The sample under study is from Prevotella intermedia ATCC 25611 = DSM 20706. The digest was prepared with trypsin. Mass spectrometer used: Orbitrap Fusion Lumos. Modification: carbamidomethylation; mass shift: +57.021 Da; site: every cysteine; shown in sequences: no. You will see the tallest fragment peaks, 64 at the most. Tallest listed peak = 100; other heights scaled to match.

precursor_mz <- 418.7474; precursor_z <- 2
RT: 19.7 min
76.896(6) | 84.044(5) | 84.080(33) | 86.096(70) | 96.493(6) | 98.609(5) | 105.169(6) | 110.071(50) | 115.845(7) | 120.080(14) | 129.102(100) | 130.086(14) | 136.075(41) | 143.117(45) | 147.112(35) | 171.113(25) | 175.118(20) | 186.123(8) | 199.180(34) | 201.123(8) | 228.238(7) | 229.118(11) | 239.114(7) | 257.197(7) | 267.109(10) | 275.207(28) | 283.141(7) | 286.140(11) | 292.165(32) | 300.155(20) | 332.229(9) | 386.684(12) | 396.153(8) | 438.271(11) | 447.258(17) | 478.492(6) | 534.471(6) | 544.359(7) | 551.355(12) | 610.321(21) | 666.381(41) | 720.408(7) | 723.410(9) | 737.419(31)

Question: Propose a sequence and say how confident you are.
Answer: VADIYKK
Confidence: high
Could also be: -

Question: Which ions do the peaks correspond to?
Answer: 129.10 -> y1-H2O, 86.10 -> immonium L/I, 143.12 -> a2, 666.38 -> y5, 136.08 -> immonium Y, 147.11 -> y1, 84.08 -> immonium K-NH3, 292.17 -> internal YK, 737.42 -> y6, 275.21 -> y2, 171.11 -> b2, 300.16 -> internal ADI, 130.09 -> y1-NH3, 551.36 -> y4, 286.14 -> b3, 229.12 -> internal DI, 438.27 -> y3, 201.12 -> internal DI-CO, 257.20 -> y2-H2O

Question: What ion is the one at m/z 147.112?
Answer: The annotation at m/z 147.112 is y1, which stands for the last residue (K), charge 1+.